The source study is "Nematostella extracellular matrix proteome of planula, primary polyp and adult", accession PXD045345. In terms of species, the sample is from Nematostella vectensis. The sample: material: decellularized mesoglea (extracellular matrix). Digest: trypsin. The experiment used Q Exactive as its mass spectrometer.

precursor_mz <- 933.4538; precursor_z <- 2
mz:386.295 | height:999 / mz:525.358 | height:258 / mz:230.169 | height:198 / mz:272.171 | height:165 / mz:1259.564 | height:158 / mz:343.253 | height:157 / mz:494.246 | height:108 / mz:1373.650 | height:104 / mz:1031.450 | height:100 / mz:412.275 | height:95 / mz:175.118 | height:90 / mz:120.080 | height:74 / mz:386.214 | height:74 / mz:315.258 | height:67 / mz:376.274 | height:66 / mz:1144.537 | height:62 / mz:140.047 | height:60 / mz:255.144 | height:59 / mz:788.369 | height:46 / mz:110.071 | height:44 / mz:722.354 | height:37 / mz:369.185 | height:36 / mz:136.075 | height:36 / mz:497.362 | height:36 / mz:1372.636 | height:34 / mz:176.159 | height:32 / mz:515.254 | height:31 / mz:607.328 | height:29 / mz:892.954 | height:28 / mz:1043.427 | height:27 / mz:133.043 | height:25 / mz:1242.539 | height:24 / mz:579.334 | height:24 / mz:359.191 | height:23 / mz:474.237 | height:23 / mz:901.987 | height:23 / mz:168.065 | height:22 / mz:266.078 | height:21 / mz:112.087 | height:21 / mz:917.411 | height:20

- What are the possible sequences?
  - [TMT6plex]-LC[Trioxidation]LDINEC[Carbamidomethyl]LENPR (prob. 90%)

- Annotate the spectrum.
  imm R-NH3 (112.09); imm C(cam) (133.04); y1 (175.12); cleaved tag (230.17); y2-NH3 (255.14); y2 (272.17); a1 (315.26); b1 (343.25); y3-NH3 (369.19); y3 (386.21); b2 (494.25); y4 (515.25); a3 (579.33); b3 (607.33); b4 (722.35); y6 (788.37); y7 (917.41); y8 (1031.45); y9 (1144.54); y10-NH3 (1242.54); y10 (1259.56); y11 (1372.64)

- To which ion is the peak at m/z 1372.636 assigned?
  At m/z 1372.636 the ion is y11, which denotes the last 11 residues (LDINECLENPR), charge 1+.